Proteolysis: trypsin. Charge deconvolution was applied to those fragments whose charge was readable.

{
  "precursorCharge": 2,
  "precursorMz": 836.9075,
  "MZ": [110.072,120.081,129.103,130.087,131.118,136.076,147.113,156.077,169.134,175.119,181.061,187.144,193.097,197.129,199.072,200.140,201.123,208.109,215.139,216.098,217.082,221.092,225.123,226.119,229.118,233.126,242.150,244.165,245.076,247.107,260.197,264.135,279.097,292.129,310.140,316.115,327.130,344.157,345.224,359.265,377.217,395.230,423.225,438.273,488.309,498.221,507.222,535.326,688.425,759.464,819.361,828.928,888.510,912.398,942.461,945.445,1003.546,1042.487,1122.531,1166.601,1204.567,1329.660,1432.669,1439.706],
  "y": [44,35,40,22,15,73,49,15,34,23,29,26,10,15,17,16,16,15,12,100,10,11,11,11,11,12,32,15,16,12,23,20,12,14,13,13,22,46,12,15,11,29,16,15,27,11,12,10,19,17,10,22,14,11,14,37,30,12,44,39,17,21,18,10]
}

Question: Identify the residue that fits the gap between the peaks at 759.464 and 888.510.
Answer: Peak-to-peak difference 129.046; matches glutamate (E), residue mass 129.043.

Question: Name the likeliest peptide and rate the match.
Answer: SQQYYDEASIEVIK, probability 0.99

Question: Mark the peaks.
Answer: 129.103 y1-H2O, 130.087 y1-NH3, 136.076 imm(Y), 147.113 y1, 199.072 b2-NH3, 216.098 b2, 260.197 y2, 316.115 internal DEA, 327.130 b3-NH3, 344.157 b3, 359.265 y3, 488.309 y4, 507.222 b4, 688.425 y6, 759.464 y7, 888.510 y8, 1166.601 y10, 1329.660 y11, 1439.706 y12-H2O

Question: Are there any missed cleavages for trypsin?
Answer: The peptide contains none.

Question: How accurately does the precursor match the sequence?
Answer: Theoretical m/z 836.9069; mass error +0.8 ppm.

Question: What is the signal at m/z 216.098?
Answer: mz=216.098; ion=b2; description=the first 2 residues (SQ), charge 1+